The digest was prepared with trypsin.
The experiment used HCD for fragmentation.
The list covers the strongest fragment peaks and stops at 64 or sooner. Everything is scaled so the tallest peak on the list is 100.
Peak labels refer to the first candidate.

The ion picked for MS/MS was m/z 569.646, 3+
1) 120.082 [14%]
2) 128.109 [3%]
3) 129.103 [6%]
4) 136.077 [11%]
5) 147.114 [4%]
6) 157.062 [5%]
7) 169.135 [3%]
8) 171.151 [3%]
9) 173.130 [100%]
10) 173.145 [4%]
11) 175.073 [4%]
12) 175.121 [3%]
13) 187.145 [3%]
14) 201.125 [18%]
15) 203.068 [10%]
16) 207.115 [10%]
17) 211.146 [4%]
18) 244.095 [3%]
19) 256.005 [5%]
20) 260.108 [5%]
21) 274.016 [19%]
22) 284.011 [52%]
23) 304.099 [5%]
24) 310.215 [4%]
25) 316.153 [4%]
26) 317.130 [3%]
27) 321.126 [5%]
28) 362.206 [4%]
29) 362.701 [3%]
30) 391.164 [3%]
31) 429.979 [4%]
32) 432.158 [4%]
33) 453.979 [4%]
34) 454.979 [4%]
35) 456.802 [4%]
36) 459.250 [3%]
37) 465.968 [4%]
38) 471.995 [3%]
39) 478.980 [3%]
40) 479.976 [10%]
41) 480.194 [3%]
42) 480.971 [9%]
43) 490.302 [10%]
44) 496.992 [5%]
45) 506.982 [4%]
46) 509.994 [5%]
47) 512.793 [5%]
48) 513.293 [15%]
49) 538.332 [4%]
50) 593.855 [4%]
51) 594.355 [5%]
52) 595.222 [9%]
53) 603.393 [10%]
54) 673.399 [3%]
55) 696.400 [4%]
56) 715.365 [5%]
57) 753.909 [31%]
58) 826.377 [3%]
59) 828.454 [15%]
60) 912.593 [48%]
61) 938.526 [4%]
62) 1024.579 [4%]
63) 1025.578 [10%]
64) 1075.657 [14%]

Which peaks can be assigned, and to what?
m/z 147.114: y1 +K
m/z 362.206: y3 +NT
m/z 490.302: y4 +K
m/z 603.393: y5 +I
m/z 912.593: y8 +PIV
m/z 456.802: y8^2
m/z 1075.657: y9 +Y
m/z 538.332: y9^2
m/z 696.400: y12^2 +GMQ
m/z 753.909: y13^2 +D
m/z 201.125: b2 +SI
m/z 316.153: b3 +D
m/z 129.103: y1-H2O
m/z 593.855: y10-NH3^2
m/z 173.130: a2
m/z 211.146: int PI
m/z 260.108: int MQ
m/z 304.099: int DGM
m/z 310.215: int PIV
m/z 317.130: int GMQ
m/z 432.158: int DGMQ
m/z 480.194: int GMQY
m/z 136.077: imm(Y)

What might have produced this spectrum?
- SIDGMQYPIVIKNTK, 0.99